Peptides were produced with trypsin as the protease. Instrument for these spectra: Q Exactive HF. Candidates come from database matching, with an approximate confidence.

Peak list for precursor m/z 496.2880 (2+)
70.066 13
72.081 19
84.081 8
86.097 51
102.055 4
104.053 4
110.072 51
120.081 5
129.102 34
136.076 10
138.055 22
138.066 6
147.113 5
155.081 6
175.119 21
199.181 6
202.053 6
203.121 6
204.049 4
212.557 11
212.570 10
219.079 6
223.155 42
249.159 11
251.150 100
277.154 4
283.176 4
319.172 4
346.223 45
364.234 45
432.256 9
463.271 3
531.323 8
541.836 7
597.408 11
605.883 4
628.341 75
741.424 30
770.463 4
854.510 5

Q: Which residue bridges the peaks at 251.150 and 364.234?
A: The separation is 113.084, consistent with leucine or isoleucine (L/I) at residue mass 113.084.

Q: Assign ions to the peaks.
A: 175.119 y1 +R | 628.341 y6 | 741.424 y7 +I | 854.510 y8 +L | 251.150 b2 +HL | 364.234 b3 +I | 346.223 b3-H2O | 223.155 a2 | 70.066 imm P | 86.097 imm L/I | 110.072 imm H

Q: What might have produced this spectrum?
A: HLIPAIGDR [99%]

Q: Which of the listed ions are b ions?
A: b2 and b3.